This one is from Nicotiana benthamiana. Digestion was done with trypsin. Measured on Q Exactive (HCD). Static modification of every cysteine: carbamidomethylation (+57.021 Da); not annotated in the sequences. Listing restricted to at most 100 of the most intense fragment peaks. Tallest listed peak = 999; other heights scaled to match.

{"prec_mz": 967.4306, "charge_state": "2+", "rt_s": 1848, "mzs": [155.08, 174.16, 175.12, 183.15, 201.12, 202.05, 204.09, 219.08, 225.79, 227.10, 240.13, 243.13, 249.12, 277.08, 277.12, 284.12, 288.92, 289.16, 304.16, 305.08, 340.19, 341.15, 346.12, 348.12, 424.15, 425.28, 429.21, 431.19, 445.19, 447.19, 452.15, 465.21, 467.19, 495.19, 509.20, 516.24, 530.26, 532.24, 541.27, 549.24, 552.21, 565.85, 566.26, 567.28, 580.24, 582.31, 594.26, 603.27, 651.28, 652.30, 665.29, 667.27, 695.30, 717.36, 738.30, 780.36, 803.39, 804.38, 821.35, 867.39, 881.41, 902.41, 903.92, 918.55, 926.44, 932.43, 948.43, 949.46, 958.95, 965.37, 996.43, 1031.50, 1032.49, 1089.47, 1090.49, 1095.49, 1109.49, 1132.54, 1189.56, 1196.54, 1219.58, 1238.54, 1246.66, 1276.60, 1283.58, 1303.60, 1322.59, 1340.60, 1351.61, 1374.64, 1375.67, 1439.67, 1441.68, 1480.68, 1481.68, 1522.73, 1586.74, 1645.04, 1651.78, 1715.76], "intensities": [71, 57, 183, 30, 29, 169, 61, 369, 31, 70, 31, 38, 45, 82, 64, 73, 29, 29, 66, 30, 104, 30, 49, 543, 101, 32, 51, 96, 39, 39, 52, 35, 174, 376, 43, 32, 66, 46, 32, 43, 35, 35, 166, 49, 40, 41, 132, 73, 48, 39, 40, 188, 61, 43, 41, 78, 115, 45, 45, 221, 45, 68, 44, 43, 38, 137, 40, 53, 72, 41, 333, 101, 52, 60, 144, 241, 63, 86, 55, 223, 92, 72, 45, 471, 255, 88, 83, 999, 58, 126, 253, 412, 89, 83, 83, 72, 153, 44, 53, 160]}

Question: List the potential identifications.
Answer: {"AM[Oxidation]EFVGSTVESLSM[Oxidation]EER": "very strong"}

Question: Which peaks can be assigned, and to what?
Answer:
y1 175.12
y2 304.16
y4 580.24
y5 667.27
y6 780.36
y7 867.39
y8 996.43
y9 1095.49
y10 1196.54
y11 1283.58
y12 1340.60
y13 1439.67
y14 1586.74
b2 219.08
b3 348.12
b4 495.19
b5 594.26
b6 651.28
y4-CH4SO 516.24
y5-CH4SO 603.27
y7-CH4SO 803.39
y8-CH4SO 932.43
y9-CH4SO 1031.50
y11-CH4SO 1219.58
y12-CH4SO 1276.60
y12-H2O 1322.59
y13-CH4SO 1375.67
y14-CH4SO 1522.73
y15-CH4SO 1651.78
b2-CH4SO 155.08
b3-CH4SO 284.12
b4-CH4SO 431.19
b5-CH4SO 530.26
b8-H2O 821.35
a4 467.19
a5 566.26
int EF-CO 249.12
int M[Oxidation]E 277.08
int EF 277.12
int M[Oxidation]EF 424.15

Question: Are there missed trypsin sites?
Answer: There are none.

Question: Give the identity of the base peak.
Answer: The ion observed at m/z 1340.60 is y12. It represents the last 12 residues (GSTVESLSMEER), charge 1+.